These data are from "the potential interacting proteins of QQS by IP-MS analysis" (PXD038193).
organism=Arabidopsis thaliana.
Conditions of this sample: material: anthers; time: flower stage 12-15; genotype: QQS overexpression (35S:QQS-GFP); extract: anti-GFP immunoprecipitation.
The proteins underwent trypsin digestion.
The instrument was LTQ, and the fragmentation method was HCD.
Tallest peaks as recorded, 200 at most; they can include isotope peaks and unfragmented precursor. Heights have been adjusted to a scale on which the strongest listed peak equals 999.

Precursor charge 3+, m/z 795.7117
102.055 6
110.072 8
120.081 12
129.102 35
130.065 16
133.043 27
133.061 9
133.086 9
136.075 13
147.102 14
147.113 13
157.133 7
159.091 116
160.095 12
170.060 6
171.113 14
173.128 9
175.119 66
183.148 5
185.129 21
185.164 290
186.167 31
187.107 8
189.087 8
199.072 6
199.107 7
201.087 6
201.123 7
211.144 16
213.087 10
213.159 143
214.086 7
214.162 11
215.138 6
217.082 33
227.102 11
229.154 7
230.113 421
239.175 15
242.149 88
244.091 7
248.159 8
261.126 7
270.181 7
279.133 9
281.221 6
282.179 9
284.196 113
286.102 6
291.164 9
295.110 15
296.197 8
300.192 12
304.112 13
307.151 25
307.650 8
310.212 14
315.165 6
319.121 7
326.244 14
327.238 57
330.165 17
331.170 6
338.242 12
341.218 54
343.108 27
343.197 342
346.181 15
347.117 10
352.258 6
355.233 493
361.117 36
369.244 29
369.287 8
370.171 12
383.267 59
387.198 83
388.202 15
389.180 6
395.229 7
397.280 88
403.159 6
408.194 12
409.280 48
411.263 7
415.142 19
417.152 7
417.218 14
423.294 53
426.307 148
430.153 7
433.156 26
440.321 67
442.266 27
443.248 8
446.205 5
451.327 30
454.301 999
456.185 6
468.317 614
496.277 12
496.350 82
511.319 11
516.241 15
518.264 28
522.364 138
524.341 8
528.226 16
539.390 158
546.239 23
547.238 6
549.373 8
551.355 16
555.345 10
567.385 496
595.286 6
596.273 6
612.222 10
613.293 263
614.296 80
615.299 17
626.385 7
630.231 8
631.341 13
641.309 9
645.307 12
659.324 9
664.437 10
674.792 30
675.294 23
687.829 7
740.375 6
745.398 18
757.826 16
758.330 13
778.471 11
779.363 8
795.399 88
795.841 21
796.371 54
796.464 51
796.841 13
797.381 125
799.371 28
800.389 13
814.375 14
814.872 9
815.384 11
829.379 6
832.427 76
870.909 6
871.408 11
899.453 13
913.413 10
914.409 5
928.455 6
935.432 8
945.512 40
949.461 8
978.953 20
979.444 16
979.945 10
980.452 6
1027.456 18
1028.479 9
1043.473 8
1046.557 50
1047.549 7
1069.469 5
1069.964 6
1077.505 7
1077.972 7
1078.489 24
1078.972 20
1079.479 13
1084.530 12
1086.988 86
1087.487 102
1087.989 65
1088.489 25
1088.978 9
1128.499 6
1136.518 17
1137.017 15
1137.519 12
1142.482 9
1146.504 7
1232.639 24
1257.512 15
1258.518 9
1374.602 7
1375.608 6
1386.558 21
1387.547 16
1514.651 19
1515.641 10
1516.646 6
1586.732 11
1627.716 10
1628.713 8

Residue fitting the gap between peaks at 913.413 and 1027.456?
A difference of 114.043 is observed; it matches asparagine (N), residue mass 114.043.

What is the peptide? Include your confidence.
{"IVSESEILKEDDNNWPEPDR": "very strong, 99%"}

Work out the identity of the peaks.
y1 = 175.12, y3 = 387.20, y4 = 516.24, y5 = 613.29, y5++ = 307.15, y6 = 799.37, y7 = 913.41, y8 = 1027.46, y9 = 1142.48, y10 = 1257.51, y11 = 1386.56, y12 = 1514.65, y12++ = 757.83, y13 = 1627.72, y13++ = 814.38, y14++ = 870.91, y16++ = 978.95, y17++ = 1043.47, y18++ = 1086.99, y19++ = 1136.52, b2 = 213.16, b3 = 300.19, b6 = 645.31, y3-NH3 = 370.17, y5-H2O = 595.29, y5-NH3 = 596.27, y18-H2O++ = 1077.97, b3-H2O = 282.18, b7-H2O = 740.38, a2 = 185.16, imm(E) = 102.06, imm(W) = 159.09, imm(W) M+1 = 160.10, a2 M+1 = 186.17, b2 M+1 = 214.16, y5++ M+1 = 307.65, y3 M+1 = 388.20, y5 M+1 = 614.30, y5 M+2 = 615.30, y12++ M+1 = 758.33, y13++ M+1 = 814.87, y14++ M+1 = 871.41, y7 M+1 = 914.41, y18++ M+1 = 1087.49, y18++ M+2 = 1087.99, y18++ M+3 = 1088.49, y19++ M+1 = 1137.02, y19++ M+2 = 1137.52, y10 M+1 = 1258.52, y13 M+1 = 1628.71

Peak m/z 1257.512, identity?
m/z 1257.512 represents y10, namely the last 10 residues (DDNNWPEPDR), charge 1+.